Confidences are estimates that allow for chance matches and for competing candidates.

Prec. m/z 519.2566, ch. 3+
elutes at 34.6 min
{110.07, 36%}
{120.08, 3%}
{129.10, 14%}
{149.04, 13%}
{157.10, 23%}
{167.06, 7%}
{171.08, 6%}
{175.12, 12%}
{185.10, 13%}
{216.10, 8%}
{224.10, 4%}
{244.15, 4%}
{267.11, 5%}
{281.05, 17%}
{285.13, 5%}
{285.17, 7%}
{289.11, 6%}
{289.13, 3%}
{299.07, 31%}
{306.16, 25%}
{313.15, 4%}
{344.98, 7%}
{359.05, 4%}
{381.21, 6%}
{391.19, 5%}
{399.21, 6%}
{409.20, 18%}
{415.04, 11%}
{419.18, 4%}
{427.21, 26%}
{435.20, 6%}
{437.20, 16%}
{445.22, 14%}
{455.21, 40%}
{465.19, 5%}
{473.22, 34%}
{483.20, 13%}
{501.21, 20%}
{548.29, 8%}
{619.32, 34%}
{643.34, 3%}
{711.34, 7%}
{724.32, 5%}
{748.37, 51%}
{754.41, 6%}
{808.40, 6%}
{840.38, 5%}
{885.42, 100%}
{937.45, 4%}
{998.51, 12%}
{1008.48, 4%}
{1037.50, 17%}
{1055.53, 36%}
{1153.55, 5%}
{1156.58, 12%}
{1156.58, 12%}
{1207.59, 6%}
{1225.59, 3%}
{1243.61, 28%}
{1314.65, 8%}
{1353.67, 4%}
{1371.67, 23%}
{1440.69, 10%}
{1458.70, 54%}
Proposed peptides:
#1 PSGASTGIHEALEMR | 0.99
Formula: C64H106N20O23S
Calculated mass: 1554.7460 Da
Precursor mass error: +1.2 ppm
Intensity explained: 54%
Backbone bonds with an ion: 13 of 14
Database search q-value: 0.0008
Observed mass: 1554.748 Da
Cleavage: one end was not made by the enzyme
Stretches of unproven order: M14-R15
Fragment matches: 110.07 is H immonium, 157.10 is a2+, 216.10 is int(SGA), 224.10 is b3-H2O+, 267.11 is int(HE), 289.13 is y2-NH3+, 306.16 is y2+, 313.15 is b4+, 435.20 is y3+, 548.29 is y4+, 619.32 is y5+, 748.37 is y6+, 808.40 is b9+, 885.42 is y7+, 998.51 is y8+, 1008.48 is b11+, 1055.53 is y9+, 1156.58 is y10+, 1225.59 is y11-H2O+, 1243.61 is y11+, 1314.65 is y12+, 1353.67 is y13-H2O+, 1371.67 is y13+, 1440.69 is y14-H2O+, 1458.70 is y14+

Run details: Cleavage enzyme: trypsin.